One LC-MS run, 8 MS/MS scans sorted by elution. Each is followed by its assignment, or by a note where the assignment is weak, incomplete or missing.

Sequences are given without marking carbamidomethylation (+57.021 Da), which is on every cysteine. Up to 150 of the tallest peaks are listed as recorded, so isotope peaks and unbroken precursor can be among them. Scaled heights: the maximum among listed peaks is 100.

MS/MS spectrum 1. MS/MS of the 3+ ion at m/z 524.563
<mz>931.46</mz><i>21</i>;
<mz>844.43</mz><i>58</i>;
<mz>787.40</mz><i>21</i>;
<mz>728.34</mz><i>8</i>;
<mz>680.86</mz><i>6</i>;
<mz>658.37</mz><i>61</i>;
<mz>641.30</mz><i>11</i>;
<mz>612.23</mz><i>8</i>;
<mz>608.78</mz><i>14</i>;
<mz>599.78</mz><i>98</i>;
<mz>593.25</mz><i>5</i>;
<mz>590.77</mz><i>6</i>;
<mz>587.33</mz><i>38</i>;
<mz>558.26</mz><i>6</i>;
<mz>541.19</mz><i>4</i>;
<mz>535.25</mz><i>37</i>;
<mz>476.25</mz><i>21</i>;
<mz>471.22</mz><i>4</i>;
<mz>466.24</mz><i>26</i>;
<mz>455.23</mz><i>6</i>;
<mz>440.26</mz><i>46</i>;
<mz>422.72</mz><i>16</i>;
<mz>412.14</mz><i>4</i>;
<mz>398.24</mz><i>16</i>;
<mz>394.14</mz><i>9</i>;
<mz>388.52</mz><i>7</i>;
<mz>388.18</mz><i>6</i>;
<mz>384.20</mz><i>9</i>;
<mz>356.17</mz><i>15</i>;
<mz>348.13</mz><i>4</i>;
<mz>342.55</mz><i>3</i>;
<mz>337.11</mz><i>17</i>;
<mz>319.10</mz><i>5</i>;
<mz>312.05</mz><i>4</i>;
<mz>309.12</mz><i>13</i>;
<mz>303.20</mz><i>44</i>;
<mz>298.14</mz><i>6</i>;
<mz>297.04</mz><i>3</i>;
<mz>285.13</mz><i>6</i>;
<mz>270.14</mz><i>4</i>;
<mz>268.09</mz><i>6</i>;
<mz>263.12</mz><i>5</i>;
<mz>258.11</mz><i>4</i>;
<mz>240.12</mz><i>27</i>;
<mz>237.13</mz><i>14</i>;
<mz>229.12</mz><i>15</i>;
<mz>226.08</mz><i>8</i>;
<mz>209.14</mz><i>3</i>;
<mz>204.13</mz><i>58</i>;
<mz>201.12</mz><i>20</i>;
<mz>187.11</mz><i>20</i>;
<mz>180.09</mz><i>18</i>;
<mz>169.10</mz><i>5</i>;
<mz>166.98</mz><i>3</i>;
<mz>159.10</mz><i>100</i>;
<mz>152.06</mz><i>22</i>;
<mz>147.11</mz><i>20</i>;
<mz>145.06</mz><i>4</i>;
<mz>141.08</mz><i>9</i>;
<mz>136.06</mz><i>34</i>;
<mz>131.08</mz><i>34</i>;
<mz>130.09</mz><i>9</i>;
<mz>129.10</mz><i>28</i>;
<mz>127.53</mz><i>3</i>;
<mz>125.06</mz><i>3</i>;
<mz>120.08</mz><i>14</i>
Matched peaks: 147.11 -> y1; 204.13 -> y2; 303.20 -> y3; 440.26 -> y4; 587.33 -> y5; 658.37 -> y6; 787.40 -> y7; 844.43 -> y8; 422.72 -> y8++; 931.46 -> y9; 466.24 -> y9++; 593.25 -> y11++; 129.10 -> y1-H2O; 130.09 -> y1-NH3; 187.11 -> y2-NH3; 608.78 -> y12-H3PO4++; 131.08 -> a2; 145.06 -> int(SG); 201.12 -> int(VE-CO); 209.14 -> int(HV-CO); 229.12 -> int(VE); 237.13 -> int(HV); 258.11 -> int(GEA); 285.13 -> int(FH); 356.17 -> int(AFH); 384.20 -> int(FHV); 120.08 -> imm. F
Sequence: ASVES[Phospho]SSGEAFHVGK (confidence 0.90) or ASVESS[Phospho]SGEAFHVGK (confidence 0.05)
Same sequence; the site is what is uncertain.
Organism: Bos taurus
Specificity: one end was not made by the enzyme

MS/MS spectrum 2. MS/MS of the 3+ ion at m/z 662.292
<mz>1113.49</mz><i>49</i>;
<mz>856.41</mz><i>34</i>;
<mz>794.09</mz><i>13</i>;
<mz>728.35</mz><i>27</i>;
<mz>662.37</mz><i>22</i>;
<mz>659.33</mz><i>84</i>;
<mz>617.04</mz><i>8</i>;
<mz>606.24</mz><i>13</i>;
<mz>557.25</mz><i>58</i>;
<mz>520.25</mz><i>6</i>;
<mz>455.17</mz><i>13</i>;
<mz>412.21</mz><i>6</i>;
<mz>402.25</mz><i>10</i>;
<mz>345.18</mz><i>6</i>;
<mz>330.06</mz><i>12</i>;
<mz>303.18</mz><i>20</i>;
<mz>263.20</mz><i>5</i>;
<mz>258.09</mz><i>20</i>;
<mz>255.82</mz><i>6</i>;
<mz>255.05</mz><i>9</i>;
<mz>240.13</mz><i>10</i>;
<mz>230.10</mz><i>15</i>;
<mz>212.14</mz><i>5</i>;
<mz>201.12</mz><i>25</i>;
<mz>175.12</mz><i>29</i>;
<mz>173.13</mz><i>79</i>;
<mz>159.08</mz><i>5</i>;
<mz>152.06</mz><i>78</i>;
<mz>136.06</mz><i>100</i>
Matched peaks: 175.12 -> y1; 303.18 -> y2; 402.25 -> y3; 659.33 -> y5; 606.24 -> y9++; 201.12 -> b2; 345.18 -> b4; 728.35 -> y6-H3PO4; 856.41 -> y7-H3PO4; 1113.49 -> y9-H3PO4; 557.25 -> y9-H3PO4++; 240.13 -> b3-H2O; 173.13 -> a2; 159.08 -> int(TG); 258.09 -> int(PC)
Sequence: SLGSLTGASPCQS[Phospho]PCVQR (confidence 0.99)
Organism: Homo sapiens
Specificity: one end was not made by the enzyme

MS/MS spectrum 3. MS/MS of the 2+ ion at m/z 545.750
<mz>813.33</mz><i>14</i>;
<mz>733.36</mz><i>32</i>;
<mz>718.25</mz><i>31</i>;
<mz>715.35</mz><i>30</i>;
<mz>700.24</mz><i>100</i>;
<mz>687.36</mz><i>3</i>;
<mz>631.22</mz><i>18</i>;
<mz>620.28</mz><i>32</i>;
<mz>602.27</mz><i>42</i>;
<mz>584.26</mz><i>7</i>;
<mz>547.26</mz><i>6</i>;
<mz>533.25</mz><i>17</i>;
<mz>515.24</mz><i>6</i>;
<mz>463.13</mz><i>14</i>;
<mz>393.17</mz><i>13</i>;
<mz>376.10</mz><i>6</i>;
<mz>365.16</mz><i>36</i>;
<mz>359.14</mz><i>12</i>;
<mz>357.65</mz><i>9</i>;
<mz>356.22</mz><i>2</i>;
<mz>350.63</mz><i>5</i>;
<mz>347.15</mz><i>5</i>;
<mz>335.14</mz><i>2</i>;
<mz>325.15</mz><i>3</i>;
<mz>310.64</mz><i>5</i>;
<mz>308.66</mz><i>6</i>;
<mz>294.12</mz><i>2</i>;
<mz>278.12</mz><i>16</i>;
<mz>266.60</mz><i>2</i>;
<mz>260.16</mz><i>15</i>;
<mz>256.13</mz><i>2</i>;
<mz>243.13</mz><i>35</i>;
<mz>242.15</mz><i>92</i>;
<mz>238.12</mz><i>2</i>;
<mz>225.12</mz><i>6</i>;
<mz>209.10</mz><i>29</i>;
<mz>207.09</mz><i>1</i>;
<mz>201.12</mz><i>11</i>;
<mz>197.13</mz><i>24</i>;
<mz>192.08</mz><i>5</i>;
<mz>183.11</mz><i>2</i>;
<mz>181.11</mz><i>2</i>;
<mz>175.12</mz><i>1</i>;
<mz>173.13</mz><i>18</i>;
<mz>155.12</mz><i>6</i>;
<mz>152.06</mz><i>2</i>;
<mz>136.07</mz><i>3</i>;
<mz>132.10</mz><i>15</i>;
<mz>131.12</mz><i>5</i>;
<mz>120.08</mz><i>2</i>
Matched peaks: 132.10 -> y1; 260.16 -> y2; 209.10 -> b2; 376.10 -> b3; 463.13 -> b4; 631.22 -> b6; 718.25 -> b7; 242.15 -> y2-H2O; 243.13 -> y2-NH3; 356.22 -> y3-NH3; 278.12 -> b3-H3PO4; 365.16 -> b4-H3PO4; 533.25 -> b6-H3PO4; 620.28 -> b7-H3PO4; 700.24 -> b7-H2O; 310.64 -> b7-H3PO4++; 350.63 -> b7-H2O++; 733.36 -> b8-H3PO4; 813.33 -> b8-H2O; 181.11 -> a2; 173.13 -> int(SL-CO); 183.11 -> int(SL-H2O); 201.12 -> int(SL); 238.12 -> int(SPA-H2O); 256.13 -> int(SPA)
Sequence: AHS[Phospho]SPASLQL (confidence 0.90) or AHSS[Phospho]PASLQL (confidence 0.05)
Same sequence; the site is what is uncertain.
Organism: Homo sapiens
Specificity: one end was not made by the enzyme

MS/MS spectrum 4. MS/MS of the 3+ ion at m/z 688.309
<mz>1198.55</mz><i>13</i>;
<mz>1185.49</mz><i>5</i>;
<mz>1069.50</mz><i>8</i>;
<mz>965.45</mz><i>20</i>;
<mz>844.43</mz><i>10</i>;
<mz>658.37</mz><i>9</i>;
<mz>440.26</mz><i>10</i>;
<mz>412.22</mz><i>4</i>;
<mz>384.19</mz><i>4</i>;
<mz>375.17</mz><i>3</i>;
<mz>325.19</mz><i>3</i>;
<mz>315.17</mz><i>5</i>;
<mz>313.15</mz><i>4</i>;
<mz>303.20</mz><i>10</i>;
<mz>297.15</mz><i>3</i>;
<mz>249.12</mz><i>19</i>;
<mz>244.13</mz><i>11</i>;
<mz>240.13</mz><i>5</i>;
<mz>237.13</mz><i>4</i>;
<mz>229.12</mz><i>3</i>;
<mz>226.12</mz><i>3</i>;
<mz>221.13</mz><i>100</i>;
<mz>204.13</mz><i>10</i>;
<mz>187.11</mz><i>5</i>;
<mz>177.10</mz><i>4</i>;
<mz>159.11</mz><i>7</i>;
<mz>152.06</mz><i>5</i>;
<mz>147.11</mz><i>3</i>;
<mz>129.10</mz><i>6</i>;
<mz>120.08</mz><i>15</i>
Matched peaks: 147.11 -> y1; 204.13 -> y2; 303.20 -> y3; 440.26 -> y4; 658.37 -> y6; 844.43 -> y8; 1185.49 -> y11; 249.12 -> b2; 129.10 -> y1-H2O; 187.11 -> y2-NH3; 375.17 -> b4-H2O; 221.13 -> a2; 226.12 -> int(SGV-H2O); 229.12 -> int(VE); 237.13 -> int(HV); 244.13 -> int(SGV); 315.17 -> int(SGVA); 120.08 -> imm. F
Sequence: TFSGVASVESSS[Phospho]GEAFHVGK (confidence 0.25) or TFSGVASVESS[Phospho]SGEAFHVGK (confidence 0.25) or TFSGVASVES[Phospho]SSGEAFHVGK (confidence 0.25)
Same sequence; the site is what is uncertain.

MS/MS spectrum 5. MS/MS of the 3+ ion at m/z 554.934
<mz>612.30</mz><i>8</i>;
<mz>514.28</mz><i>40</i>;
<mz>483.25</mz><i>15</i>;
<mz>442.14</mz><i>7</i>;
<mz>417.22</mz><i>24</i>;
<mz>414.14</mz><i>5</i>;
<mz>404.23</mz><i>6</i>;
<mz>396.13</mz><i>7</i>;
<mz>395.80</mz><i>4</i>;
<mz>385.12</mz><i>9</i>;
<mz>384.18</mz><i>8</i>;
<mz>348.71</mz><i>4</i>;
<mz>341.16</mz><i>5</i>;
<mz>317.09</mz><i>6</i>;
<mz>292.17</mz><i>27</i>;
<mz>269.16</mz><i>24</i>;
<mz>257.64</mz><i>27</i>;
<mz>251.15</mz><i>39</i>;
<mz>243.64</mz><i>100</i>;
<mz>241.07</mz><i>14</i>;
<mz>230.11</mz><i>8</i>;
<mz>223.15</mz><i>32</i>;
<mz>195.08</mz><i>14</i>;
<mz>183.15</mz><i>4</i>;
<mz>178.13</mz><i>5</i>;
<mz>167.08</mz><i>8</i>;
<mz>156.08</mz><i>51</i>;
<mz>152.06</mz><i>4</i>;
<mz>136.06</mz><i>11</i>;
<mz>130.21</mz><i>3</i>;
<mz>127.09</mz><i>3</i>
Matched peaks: 156.08 -> y1; 269.16 -> y2; 384.18 -> y3; 483.25 -> y4; 612.30 -> y5; 251.15 -> b2; 417.22 -> b4-H3PO4; 514.28 -> b5-H3PO4; 257.64 -> b5-H3PO4++; 223.15 -> a2; 230.11 -> int(TQ)
Sequence: HLPS[Phospho]PPLTQEVDLH (confidence 0.95)
Organism: Homo sapiens
Specificity: one end was not made by the enzyme

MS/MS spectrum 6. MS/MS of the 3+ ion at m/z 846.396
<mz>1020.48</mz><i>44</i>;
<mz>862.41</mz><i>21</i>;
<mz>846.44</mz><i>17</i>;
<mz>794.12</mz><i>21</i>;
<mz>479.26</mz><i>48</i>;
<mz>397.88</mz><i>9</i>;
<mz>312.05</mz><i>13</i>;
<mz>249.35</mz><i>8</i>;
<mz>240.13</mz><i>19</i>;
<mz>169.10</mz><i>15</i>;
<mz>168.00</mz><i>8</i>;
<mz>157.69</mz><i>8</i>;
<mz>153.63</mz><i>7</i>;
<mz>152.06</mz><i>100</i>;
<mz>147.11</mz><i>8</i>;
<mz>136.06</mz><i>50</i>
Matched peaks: 862.41 -> y7; 1020.48 -> y9; 169.10 -> b2; 240.13 -> b3; 479.26 -> b6
Sequence: PAAPAAPPFS[Phospho]SSSGVLGTGLCELDR (confidence 0.15) or PAAPAAPPFSSS[Phospho]SGVLGTGLCELDR (confidence 0.15) or PAAPAAPPFSSSS[Phospho]GVLGTGLCELDR (confidence 0.15) or PAAPAAPPFSS[Phospho]SSGVLGTGLCELDR (confidence 0.15)
Same sequence; the site is what is uncertain.

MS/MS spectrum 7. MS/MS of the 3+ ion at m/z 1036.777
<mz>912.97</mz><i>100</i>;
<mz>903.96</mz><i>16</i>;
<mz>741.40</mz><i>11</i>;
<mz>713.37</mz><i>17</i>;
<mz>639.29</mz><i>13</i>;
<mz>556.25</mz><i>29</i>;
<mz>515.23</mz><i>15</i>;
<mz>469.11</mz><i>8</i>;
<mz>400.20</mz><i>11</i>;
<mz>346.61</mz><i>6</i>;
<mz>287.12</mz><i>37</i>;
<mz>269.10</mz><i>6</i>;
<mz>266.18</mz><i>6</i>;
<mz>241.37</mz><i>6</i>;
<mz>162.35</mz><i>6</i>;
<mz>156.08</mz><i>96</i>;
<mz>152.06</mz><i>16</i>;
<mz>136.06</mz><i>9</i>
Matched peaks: 156.08 -> y1; 287.12 -> y2; 400.20 -> y3; 515.23 -> y4; 741.40 -> y6; 912.97 -> y16++; 269.10 -> y2-H2O; 903.96 -> y16-H2O++; 556.25 -> int(PASYH)
Sequence: GGQS[Phospho]DDDEDEGVPASYHTVSLQLLDLMH (confidence 0.35) or GGQSDDDEDEGVPASYHTVS[Phospho]LQLLDLMH (confidence 0.15) or GGQSDDDEDEGVPASYHT[Phospho]VSLQLLDLMH (confidence 0.05)
Same sequence; the site is what is uncertain.

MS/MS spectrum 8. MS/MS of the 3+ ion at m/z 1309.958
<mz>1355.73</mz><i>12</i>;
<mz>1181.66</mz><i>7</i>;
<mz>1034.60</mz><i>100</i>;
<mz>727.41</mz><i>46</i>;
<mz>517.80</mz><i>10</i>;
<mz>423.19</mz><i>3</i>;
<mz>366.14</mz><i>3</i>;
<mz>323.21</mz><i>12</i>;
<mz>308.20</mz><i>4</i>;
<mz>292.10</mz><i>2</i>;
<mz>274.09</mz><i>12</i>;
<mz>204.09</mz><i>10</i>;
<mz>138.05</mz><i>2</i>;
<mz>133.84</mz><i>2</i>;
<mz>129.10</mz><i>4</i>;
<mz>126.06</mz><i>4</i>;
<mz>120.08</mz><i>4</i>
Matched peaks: 727.41 -> y8; 1034.60 -> y11; 517.80 -> y11++; 1181.66 -> y12; 1355.73 -> y14; 423.19 -> b4; 129.10 -> y1-H2O; 308.20 -> int(PPL); 323.21 -> int(PPK); 120.08 -> imm. F
Sequence: FTSSQTQS[Phospho]PTPPKPPS[Phospho]PSFELGLSSFPPLPGAAGNLK at M+1 (confidence 0.15) or FTSSQTQSPT[Phospho]PPKPPS[Phospho]PSFELGLSSFPPLPGAAGNLK at M+1 (confidence 0.05) or FTSSQTQS[Phospho]PT[Phospho]PPKPPSPSFELGLSSFPPLPGAAGNLK at M+1 (confidence 0.05)
Same sequence; the site is what is uncertain.

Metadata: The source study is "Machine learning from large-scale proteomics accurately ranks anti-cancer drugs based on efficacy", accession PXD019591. Origin (species): Homo sapiens. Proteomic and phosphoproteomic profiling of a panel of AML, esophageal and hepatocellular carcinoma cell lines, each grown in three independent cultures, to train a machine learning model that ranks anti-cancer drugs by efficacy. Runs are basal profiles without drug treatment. Recorded for this sample: material: cancer cell line. Proteolysis was carried out with trypsin. The measurements were made on Q Exactive Plus.